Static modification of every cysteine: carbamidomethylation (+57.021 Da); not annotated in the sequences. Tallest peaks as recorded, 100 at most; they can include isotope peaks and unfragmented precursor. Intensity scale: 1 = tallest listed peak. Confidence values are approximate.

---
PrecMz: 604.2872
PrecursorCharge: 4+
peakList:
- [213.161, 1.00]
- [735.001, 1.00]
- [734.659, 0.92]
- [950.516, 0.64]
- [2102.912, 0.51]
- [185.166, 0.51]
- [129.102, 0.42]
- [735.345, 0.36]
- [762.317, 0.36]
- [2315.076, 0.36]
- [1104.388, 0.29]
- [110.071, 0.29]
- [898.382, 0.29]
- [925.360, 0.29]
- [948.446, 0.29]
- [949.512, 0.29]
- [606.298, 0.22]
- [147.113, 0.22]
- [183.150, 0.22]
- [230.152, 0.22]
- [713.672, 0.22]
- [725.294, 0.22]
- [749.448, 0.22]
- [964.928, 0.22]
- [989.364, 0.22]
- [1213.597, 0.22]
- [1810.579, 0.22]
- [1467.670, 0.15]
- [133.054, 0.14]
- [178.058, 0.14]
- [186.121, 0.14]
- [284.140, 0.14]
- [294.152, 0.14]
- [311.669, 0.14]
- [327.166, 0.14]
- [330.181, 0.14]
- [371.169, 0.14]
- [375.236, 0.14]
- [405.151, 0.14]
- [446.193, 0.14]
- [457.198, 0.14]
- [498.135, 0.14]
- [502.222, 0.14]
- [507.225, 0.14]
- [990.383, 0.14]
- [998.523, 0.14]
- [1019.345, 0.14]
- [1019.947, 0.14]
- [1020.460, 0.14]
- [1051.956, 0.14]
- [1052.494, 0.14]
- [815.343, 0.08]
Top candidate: VLVSSDGKPLADKDYCNEEM[Oxidation]K (fairly confident)
Modifications: oxidation on M20
Precursor mass error: +2.3 ppm
Bond coverage: 8 of 20
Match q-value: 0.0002
Taxon: Sus scrofa
Precursor neutral mass: 2413.120 Da
Order not fixed by the main ion series: D6-K13, Y15-E19
Annotated peaks:
m/z 213.161: b(2)
m/z 734.659: y(19)^3
m/z 2102.912: y(18)
m/z 185.166: a(2)
m/z 129.102: y(1)-H2O
m/z 762.317: y(6)-CH4SO
m/z 2315.076: y(20)
m/z 1104.388: y(8)
m/z 147.113: y(1)
m/z 230.152: y(2)-CH4SO
m/z 964.928: y(16)^2
m/z 989.364: y(7)
m/z 294.152: y(2)
m/z 405.151: y(6)-NH3^2
m/z 1051.956: y(18)^2
m/z 1052.494: b(19)-NH3^2

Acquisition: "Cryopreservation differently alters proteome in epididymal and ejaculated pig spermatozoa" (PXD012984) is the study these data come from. The sample comes from Sus scrofa domesticus. The digesting enzyme was trypsin. Acquisition was done on TripleTOF 5600.